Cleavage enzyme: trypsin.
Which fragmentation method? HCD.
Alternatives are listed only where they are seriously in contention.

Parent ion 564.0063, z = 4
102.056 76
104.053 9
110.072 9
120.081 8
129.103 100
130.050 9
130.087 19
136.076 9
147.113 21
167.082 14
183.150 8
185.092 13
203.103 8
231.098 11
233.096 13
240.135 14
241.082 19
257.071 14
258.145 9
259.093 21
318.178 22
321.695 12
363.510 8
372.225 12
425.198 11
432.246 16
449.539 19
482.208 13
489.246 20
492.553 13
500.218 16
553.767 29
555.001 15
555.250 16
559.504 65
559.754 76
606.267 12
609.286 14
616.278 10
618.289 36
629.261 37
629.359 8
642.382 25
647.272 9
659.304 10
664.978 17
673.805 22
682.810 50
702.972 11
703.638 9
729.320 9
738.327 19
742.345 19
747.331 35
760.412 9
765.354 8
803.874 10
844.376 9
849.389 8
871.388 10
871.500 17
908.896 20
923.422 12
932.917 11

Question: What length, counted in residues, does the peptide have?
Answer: The peptide has 19 residues.

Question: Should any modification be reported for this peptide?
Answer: Negative.

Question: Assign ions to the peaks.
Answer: 102.056 is a1, 104.053 is immonium M, 129.103 is y1-H2O, 130.087 is y1-NH3, 147.113 is y1, 231.098 is int(EE-CO), 233.096 is a2, 240.135 is int(KE-H2O), 241.082 is int(EE-H2O), 258.145 is int(KE), 259.093 is int(EE), 318.178 is y4, 425.198 is y8++, 489.246 is y9++, 500.218 is b4-H2O, 553.767 is y10++, 559.504 is precursor-H2O++++, 559.754 is precursor-NH3++++, 609.286 is y11-H2O++, 618.289 is y11++, 629.261 is b5-H2O, 647.272 is b5, 664.978 is y17+++, 673.805 is y12-H2O++, 682.810 is y12++, 702.972 is b18+++, 738.327 is y13-H2O++, 742.345 is b6-H2O, 747.331 is y13++, 803.874 is y14++, 849.389 is y8, 871.388 is b7-H2O, 932.917 is y16++

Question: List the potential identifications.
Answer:
#1 EMKEELEEEEKMREDGGGK - 99%

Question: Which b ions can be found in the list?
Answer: b5 and b18.